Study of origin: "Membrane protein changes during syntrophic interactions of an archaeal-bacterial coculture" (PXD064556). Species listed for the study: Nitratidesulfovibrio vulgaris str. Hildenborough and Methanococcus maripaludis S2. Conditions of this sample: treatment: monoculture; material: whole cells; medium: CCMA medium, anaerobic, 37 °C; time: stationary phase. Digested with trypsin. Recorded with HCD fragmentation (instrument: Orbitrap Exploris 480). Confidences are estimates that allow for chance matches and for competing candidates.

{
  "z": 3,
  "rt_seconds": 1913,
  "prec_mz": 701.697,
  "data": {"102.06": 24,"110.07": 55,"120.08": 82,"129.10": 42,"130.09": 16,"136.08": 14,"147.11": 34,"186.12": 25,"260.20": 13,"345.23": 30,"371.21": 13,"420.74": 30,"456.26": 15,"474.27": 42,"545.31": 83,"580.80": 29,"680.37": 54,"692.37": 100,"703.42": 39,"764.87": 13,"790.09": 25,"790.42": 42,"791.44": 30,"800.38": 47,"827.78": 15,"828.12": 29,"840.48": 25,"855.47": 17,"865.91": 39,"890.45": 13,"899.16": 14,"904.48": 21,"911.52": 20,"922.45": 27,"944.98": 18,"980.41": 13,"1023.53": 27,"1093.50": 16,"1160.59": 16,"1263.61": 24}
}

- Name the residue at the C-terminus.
  Lysine [K].

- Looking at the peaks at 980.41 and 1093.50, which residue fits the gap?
  With a residue mass of 113.08, leucine or isoleucine (L/I) matches the gap of 113.09.

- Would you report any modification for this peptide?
  Yes. On the peptide: oxidation on M4.

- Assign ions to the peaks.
  - imm E, 102.06
- imm H, 110.07
- imm F, 120.08
- y1-H2O+, 129.10
- y1-NH3+, 130.09
- y1+, 147.11
- y2+, 260.20
- y8++, 420.74
- y9++, 456.26
- p-CH4SO+++, 680.37
- y7+, 703.42
- b14++, 764.87
- b15++, 800.38
- y8+, 840.48
- b16++, 865.91
- y9+, 911.52
- b17++, 922.45
- b8+, 980.41
- b9+, 1093.50
- b11+, 1263.61

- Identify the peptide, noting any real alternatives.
  FGEM[Oxidation]ERDVLVAHGAAMLLK (very high, 99%)

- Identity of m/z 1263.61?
  The m/z 1263.61 peak is b11+, meaning the first 11 residues (FGEMERDVLVA), charge 1+.

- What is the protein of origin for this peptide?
  DNA-directed RNA polymerase subunit beta (rpoB1, Q6LXI9, Methanococcus maripaludis), residues 514 to 532.

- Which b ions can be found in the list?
  b8, b9, b11, b14, b15, b16 and b17.